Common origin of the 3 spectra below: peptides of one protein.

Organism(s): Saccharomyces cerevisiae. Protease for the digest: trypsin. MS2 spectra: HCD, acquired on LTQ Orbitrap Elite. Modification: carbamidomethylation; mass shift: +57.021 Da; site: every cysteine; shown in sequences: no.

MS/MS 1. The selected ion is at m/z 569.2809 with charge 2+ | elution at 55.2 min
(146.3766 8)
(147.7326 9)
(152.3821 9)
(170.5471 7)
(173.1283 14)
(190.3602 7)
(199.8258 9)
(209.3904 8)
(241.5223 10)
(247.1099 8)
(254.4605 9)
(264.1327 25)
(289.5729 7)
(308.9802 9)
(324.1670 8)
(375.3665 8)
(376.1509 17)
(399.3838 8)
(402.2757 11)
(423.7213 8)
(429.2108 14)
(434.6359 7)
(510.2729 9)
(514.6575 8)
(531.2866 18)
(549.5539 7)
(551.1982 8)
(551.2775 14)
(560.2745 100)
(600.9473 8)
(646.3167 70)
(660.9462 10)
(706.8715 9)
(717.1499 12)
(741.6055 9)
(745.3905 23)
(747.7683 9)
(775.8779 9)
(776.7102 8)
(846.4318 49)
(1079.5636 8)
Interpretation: QYTVDQK[Succinyl]R, probability 0.90
Fragment assignments: y3 at 531.2866; y4 at 646.3167; y5 at 745.3905; y6 at 846.4318; y6^2 at 423.7213; b3-NH3 at 376.1509; a2 at 264.1327; precursor-H2O^2 at 560.2745

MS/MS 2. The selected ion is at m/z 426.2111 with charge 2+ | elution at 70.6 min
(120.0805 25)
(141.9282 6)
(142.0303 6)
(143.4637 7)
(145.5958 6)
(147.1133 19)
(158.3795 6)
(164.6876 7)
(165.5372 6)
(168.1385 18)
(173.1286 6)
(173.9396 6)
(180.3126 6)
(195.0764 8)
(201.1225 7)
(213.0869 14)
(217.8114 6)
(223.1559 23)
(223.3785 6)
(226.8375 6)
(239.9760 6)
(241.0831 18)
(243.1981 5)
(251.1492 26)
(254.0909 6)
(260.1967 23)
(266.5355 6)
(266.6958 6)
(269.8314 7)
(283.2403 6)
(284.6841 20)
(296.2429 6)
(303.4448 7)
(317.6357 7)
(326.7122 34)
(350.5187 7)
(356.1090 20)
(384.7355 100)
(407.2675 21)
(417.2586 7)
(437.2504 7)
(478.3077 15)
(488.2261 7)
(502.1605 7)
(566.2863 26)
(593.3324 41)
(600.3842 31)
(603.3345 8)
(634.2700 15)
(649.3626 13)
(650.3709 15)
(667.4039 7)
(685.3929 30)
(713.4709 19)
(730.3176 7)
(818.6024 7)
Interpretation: EEDAFLK, probability 0.99
Fragment assignments: y1 at 147.1133; y2 at 260.1967; y3 at 407.2675; y4 at 478.3077; y5 at 593.3324; b2-H2O at 241.0831; b3-H2O at 356.1090; F immonium at 120.0805

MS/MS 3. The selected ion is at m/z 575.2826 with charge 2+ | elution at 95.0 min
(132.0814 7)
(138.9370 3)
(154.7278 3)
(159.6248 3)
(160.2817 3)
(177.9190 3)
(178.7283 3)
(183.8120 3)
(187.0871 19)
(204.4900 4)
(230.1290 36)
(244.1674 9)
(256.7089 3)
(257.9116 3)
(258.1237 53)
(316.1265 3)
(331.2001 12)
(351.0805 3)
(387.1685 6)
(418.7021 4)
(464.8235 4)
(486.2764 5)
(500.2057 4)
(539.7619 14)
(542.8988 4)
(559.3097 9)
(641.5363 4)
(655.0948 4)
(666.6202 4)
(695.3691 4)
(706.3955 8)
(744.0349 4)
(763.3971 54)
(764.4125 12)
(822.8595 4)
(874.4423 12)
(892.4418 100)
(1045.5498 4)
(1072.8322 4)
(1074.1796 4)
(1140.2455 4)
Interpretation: AWEGFK[Succinyl]SPK, probability 0.90
Fragment assignments: y2 at 244.1674; y3 at 331.2001; y4 at 559.3097; y6 at 763.3971; y7 at 892.4418; y8^2 at 539.7619; b2 at 258.1237; b3 at 387.1685; y7-H2O at 874.4423; a2 at 230.1290

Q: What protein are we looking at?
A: 2-oxoglutarate dehydrogenase, mitochondrial (KGD1, P20967).

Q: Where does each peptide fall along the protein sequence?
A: QYTVDQKR (239-246), AWEGFKSPK (582-590), EEDAFLK (1002-1008).

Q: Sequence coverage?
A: Coverage: 24 of 1014 residues, 2%.